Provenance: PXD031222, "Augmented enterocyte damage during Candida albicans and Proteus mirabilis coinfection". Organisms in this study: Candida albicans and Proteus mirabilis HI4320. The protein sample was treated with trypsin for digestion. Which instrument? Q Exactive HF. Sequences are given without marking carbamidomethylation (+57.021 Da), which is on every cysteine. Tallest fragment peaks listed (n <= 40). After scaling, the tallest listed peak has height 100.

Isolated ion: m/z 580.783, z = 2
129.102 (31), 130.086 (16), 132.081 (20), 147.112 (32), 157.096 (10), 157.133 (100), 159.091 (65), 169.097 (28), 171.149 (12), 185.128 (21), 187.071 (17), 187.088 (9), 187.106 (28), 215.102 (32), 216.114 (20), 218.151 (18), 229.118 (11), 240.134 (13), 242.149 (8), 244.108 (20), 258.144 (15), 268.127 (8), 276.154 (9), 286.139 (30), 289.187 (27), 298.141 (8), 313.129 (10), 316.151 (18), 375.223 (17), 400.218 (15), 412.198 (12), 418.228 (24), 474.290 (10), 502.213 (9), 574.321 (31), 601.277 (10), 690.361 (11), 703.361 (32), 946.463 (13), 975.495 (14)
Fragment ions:
147.112,y1
218.151,y2
289.187,y3
418.228,y4
574.321,y6
703.361,y7
946.463,y9
215.102,b2
129.102,y1-H2O
130.086,y1-NH3
400.218,y4-H2O
187.106,a2
157.096,internal-GV
187.071,internal-EG
216.114,internal-GW-CO
229.118,internal-VE
244.108,internal-GW
268.127,internal-EGV-H2O
286.139,internal-EGV
159.091,imm(W)
Candidates, best first:
1) VDGWEGVEAAK, 99%
Calculated mass: 1159.5510 Da | Bonds covered: 7 of 10 | Protein: Inorganic pyrophosphatase (ppa, B4F297) | Residues: 153-163 | Stretches of unproven order: V1-D2, G3-W4, G6-V7
Probable second peptide in the scan: AIGEVTDVVEK, charge 2, m/z 580.31; its peaks: b2 185.128, b3 242.149, y2 276.154, y3 375.223, y4 474.290, y6 690.361, y9 975.495